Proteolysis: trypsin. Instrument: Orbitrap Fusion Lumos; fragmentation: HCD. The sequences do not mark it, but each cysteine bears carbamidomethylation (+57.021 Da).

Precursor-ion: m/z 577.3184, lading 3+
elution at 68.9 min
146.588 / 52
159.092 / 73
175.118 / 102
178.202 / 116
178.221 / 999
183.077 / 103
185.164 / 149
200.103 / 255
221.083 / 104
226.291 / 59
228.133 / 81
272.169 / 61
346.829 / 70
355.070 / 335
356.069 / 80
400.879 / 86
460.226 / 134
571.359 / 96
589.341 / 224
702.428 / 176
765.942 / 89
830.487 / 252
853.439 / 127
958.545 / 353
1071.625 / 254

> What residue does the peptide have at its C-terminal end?
Arginine [R].

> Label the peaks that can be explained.
mz,ion
175.118,y1 +R
589.341,y4 +K(+114.04)TA
702.428,y5 +I
830.487,y6 +Q
958.545,y7 +Q
1071.625,y8 +L
200.103,b2 +AQ
183.077,b2-NH3

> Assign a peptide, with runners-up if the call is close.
{"AQMTNILQQIK(+114.04)TAR": 0.99}

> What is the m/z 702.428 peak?
m/z 702.428 is identified as y5, representing the last 5 residues (IKTAR), charge 1+.